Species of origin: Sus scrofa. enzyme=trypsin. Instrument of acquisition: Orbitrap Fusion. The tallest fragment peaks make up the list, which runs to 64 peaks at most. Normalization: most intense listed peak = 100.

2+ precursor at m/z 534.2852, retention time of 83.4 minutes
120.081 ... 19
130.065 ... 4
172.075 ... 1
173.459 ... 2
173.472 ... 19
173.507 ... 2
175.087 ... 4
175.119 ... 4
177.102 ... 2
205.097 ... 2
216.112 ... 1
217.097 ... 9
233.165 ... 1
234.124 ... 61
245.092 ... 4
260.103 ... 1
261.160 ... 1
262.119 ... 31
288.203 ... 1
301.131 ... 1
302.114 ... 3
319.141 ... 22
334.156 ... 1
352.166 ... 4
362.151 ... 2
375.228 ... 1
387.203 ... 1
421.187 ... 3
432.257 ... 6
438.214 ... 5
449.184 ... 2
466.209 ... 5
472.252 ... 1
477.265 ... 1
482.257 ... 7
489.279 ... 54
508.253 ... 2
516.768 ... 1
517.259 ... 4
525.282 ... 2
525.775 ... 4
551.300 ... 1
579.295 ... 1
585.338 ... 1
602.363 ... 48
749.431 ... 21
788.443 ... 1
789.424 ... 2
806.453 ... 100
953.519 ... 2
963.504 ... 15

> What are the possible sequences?
1) NFGFLGGSLR (99%)

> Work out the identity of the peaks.
806.453 y8+; 234.124 a2+; 489.279 y5+; 602.363 y6+; 262.119 b2+; 319.141 b3+; 749.431 y7+; 120.081 Imm-F; 432.257 y4+; 438.214 a4+; 466.209 b4+; 245.092 b2-NH3+; 175.119 y1+; 352.166 int(FGF); 525.775 precursor-NH3++; 302.114 b3-NH3+; 449.184 b4-NH3+; 205.097 int(FG); 525.282 precursor-H2O++; 953.519 y9+; 789.424 y8-NH3+; 177.102 int(FG-CO); 477.265 y9++; 551.300 a5+; 301.131 b3-H2O+; 585.338 y6-NH3+; 579.295 b5+; 233.165 int(FL-CO); 288.203 y2+; 472.252 y5-NH3+; 788.443 y8-H2O+; 261.160 int(FL)

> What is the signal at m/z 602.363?
Peak m/z 602.363 -> y6+: the last 6 residues (LGGSLR), charge 1+.